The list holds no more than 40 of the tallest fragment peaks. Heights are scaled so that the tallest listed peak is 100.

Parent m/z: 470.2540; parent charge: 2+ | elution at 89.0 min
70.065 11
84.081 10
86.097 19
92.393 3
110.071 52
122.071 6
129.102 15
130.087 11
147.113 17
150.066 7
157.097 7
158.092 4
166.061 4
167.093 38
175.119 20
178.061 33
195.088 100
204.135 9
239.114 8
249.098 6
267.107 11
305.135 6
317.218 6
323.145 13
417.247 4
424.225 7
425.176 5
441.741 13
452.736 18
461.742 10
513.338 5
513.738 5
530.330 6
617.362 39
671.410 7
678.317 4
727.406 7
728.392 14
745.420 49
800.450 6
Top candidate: GHQSLIER 99%
Modified residues: none; Error: +0.1 ppm; Explained intensity: 64%; Cleavages seen: 6 of 7; From protein: Pantothenate synthetase (panC, P56061); Residues: 33-40; Measured neutral mass: 938.493 Da; Residues whose order the peaks leave open: I6-E7
Annotated peaks:
86.097	immonium L/I
110.071	immonium H
158.092	y1-NH3
167.093	a2
175.119	y1
195.088	b2
305.135	b3-H2O
323.145	b3
417.247	y3
441.741	y7++
461.742	precursor-NH3++
530.330	y4
617.362	y5
727.406	y6-H2O
728.392	y6-NH3
745.420	y6

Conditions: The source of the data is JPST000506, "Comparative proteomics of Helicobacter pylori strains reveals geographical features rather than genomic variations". Experimental condition: organism: Helicobacter pylori. Proteins were proteolysed with trypsin.